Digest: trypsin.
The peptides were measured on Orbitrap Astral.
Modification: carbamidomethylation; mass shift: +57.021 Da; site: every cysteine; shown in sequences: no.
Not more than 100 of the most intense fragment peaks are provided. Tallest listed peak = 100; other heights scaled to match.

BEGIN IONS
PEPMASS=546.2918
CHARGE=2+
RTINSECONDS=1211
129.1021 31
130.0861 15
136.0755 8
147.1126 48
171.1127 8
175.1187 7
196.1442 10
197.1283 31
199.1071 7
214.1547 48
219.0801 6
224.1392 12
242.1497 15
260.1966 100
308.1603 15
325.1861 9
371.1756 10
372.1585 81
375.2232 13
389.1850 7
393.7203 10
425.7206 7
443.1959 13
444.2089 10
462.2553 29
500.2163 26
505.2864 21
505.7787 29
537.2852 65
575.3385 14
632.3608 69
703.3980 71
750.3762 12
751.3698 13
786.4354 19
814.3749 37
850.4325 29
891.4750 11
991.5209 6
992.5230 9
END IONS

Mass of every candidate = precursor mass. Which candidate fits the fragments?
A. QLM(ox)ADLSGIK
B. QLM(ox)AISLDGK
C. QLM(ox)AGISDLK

C - QLM(ox)AGISDLK. b and y ion matches: 8 for A, 7 for B and 11 for C.

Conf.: very strong
Explained peaks: 129.1021 -> y1-H2O, 130.0861 -> y1-NH3, 147.1126 -> y1, 171.1127 -> GI internal, 214.1547 -> a2, 219.0801 -> M(ox)A internal, 224.1392 -> b2-H2O, 242.1497 -> b2, 260.1966 -> y2, 325.1861 -> b3-CH4SO, 371.1756 -> b3-H2O, 372.1585 -> b3-NH3, 375.2232 -> y3, 389.1850 -> b3, 393.7203 -> y8-CH4SO^2, 425.7206 -> y8^2, 443.1959 -> b4-NH3, 462.2553 -> y4, 500.2163 -> b5-NH3, 537.2852 -> precursor-H2O^2, 575.3385 -> y5, 632.3608 -> y6, 703.3980 -> y7, 786.4354 -> y8-CH4SO, 814.3749 -> b8-H2O, 850.4325 -> y8